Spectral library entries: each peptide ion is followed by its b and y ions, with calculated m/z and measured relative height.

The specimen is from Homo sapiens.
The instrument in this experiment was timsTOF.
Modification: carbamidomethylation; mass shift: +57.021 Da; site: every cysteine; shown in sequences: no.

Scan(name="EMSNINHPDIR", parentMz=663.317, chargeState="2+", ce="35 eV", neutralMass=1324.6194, peaks=[
    (288.203,1.00,"y2"),
    (403.230,0.73,"y3"),
    (462.165,0.58,"b4"),
    (500.283,0.57,"y4"),
    (575.249,0.21,"b5"),
    (637.342,0.78,"y5"),
    (751.385,0.84,"y6"),
    (826.351,0.71,"b7"),
    (864.469,0.27,"y7"),
    (978.512,0.48,"y8"),
    (1038.431,0.53,"b9"),
    (1065.544,0.26,"y9")
])

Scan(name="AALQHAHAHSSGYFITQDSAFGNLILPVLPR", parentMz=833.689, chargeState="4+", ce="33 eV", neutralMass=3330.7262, peaks=[
    (272.172,0.28,"y2"),
    (347.734,0.60,"y6^2+"),
    (385.256,0.22,"y3"),
    (484.324,0.52,"y4"),
    (581.377,0.81,"y5"),
    (584.784,0.42,"b12^2+"),
    (666.316,0.31,"b13^2+"),
    (694.461,1.00,"y6"),
    (739.850,0.55,"b14^2+"),
    (807.545,0.81,"y7"),
    (920.629,0.36,"y8"),
    (1011.974,0.42,"b19^2+"),
    (1034.672,0.20,"y9"),
    (1047.493,0.68,"b20^2+"),
    (1121.027,0.26,"b21^2+"),
    (1149.538,0.34,"b22^2+"),
    (1206.559,0.59,"b23^2+"),
    (1263.101,0.45,"b24^2+")
])

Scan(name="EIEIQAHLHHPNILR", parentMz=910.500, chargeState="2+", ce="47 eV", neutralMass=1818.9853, peaks=[
    (243.134,0.11,"b2"),
    (372.177,0.69,"b3"),
    (612.383,0.61,"y5"),
    (684.356,1.00,"b6"),
    (749.442,0.63,"y6"),
    (821.415,0.65,"b7"),
    (886.501,0.53,"y7"),
    (934.499,0.13,"b8"),
    (1136.644,0.57,"y9")
])

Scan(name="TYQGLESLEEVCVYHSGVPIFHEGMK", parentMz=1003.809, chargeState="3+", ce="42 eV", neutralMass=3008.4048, peaks=[
    (265.118,0.58,"b2"),
    (335.175,0.26,"y3"),
    (393.177,0.54,"b3"),
    (450.198,1.00,"b4"),
    (464.217,0.37,"y4"),
    (479.744,0.32,"y8^2+"),
    (529.279,0.20,"y9^2+"),
    (563.282,0.51,"b5"),
    (601.276,0.34,"y5"),
    (601.305,0.19,"y11^2+"),
    (669.835,0.30,"y12^2+"),
    (692.325,0.63,"b6"),
    (748.345,0.46,"y6"),
    (751.366,0.29,"y13^2+"),
    (779.357,0.27,"b7"),
    (800.901,0.30,"y14^2+"),
    (880.916,0.37,"y15^2+"),
    (892.441,0.29,"b8"),
    (904.912,0.50,"b15^2+"),
    (930.450,0.23,"y16^2+"),
    (948.428,0.18,"b16^2+"),
    (958.482,0.24,"y8"),
    (976.938,0.33,"b17^2+"),
    (994.971,0.52,"y17^2+"),
    (1021.484,0.14,"b9"),
    (1026.473,0.31,"b18^2+"),
    (1057.550,0.15,"y9"),
    (1059.493,0.20,"y18^2+"),
    (1114.571,0.06,"y10"),
    (1116.035,0.31,"y19^2+"),
    (1150.526,0.09,"b10"),
    (1159.551,0.93,"y20^2+"),
    (1201.603,0.24,"y11"),
    (1224.072,0.61,"y21^2+"),
    (1249.595,0.31,"b11"),
    (1280.614,0.14,"y22^2+"),
    (1309.125,0.65,"y23^2+"),
    (1338.662,0.16,"y12"),
    (1366.637,0.15,"b24^2+"),
    (1373.154,0.19,"y24^2+"),
    (1501.726,0.08,"y13")
])

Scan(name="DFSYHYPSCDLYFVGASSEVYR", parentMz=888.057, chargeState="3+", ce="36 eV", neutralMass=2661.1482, peaks=[
    (484.246,0.56,"y9^2+"),
    (557.780,0.47,"y10^2+"),
    (566.293,0.21,"y4"),
    (636.735,0.36,"b10^2+"),
    (650.257,0.30,"b5"),
    (653.325,0.38,"y5"),
    (693.277,0.45,"b11^2+"),
    (740.357,0.45,"y6"),
    (774.809,0.11,"b12^2+"),
    (811.394,0.24,"y7"),
    (813.320,0.32,"b6"),
    (833.383,0.11,"y14^2+"),
    (848.343,0.39,"b13^2+"),
    (868.416,1.00,"y8"),
    (897.877,0.30,"b14^2+"),
    (910.373,0.23,"b7"),
    (967.484,0.24,"y9"),
    (1075.486,0.37,"y18^2+"),
    (1114.553,0.41,"y10"),
    (1272.463,0.26,"b10"),
    (1385.547,0.17,"b11")
])

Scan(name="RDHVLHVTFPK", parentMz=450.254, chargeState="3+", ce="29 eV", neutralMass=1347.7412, peaks=[
    (244.166,1.00,"y2"),
    (364.708,0.62,"y6^2+"),
    (379.706,0.81,"b6^2+"),
    (391.234,0.89,"y3"),
    (409.194,0.51,"b3"),
    (479.764,0.92,"b8^2+"),
    (492.282,0.59,"y4"),
    (508.263,0.67,"b4"),
    (591.350,0.55,"y5"),
    (621.347,0.79,"b5"),
    (728.409,0.78,"y6"),
    (758.406,0.39,"b6")
])

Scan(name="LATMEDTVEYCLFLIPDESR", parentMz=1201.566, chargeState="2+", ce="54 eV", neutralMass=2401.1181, peaks=[
    (603.273,1.00,"y5"),
    (661.286,0.22,"b6"),
    (716.357,0.28,"y6"),
    (829.441,0.08,"y7"),
    (861.402,0.53,"b8"),
    (990.445,0.46,"b9")
])

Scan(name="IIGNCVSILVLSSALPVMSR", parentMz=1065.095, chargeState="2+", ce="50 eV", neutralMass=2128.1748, peaks=[
    (589.313,0.90,"y5"),
    (657.339,0.86,"b6"),
    (702.397,0.77,"y6"),
    (744.371,0.33,"b7"),
    (773.434,1.00,"y7"),
    (857.455,0.30,"b8"),
    (860.466,0.80,"y8"),
    (947.498,0.42,"y9"),
    (970.539,0.81,"b9"),
    (1060.582,0.83,"y10"),
    (1159.650,0.43,"y11"),
    (1182.692,0.11,"b11"),
    (1269.724,0.62,"b12"),
    (1272.734,0.25,"y12"),
    (1472.850,0.51,"y14")
])

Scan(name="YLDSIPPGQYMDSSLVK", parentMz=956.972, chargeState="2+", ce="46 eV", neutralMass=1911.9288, peaks=[
    (392.182,1.00,"b3"),
    (479.214,0.71,"b4"),
    (533.329,0.30,"y5"),
    (592.298,0.70,"b5"),
    (689.350,0.64,"b6"),
    (1321.646,0.79,"y12")
])

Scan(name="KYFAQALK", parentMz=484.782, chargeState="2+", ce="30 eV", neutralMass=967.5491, peaks=[
    (260.197,0.56,"y2"),
    (292.166,0.16,"b2"),
    (331.234,0.63,"y3"),
    (439.234,0.32,"b3"),
    (459.293,0.06,"y4"),
    (510.271,0.42,"b4"),
    (530.330,0.43,"y5"),
    (638.330,0.34,"b5"),
    (677.398,1.00,"y6"),
    (709.367,0.30,"b6"),
    (822.451,0.23,"b7"),
    (840.461,0.68,"y7")
])